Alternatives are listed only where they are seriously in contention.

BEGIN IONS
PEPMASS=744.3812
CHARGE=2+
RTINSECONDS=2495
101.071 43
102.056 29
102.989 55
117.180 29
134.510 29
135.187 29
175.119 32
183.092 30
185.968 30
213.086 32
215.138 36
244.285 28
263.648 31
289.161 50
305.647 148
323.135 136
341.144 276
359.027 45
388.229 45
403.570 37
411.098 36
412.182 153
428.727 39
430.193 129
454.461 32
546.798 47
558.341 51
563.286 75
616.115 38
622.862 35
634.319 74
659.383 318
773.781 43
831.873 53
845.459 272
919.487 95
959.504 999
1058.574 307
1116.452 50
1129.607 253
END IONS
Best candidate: ETQAVNWTK(ac)VNR
Estimated confidence: 99%
PTMs: acetylation on K9
Calculated monoisotopic mass: 1486.7528 Da
Mass error: -3.4 ppm
Share of listed intensity explained: 70%
Cleavages seen: 9 of 11
Source protein: Titin (Ttn, A2ASS6)
Fragment ions:
imm(Q)	101.071
a1	102.056
y1	175.119
b2-H2O	213.086
y2	289.161
b3-H2O	341.144
y3	388.229
b4-H2O	412.182
b4	430.193
y4	558.341
y5	659.383
y6	845.459
y7	959.504
y8	1058.574
y9	1129.607

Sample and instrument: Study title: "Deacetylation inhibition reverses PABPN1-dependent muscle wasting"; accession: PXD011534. The sample is from Mus musculus. Muscle protein reduced (DTT), alkylated (IAA), trypsin-digested; acetyl-lysine peptides enriched with PTMScan immunoaffinity beads, C18 cleanup; one-hour gradient on Q Exactive HF, technical duplicates. Sample details: genotype: PABPN1 knockdown (shRNA); extract: acetyl-lysine peptide enrichment. The protease here was trypsin.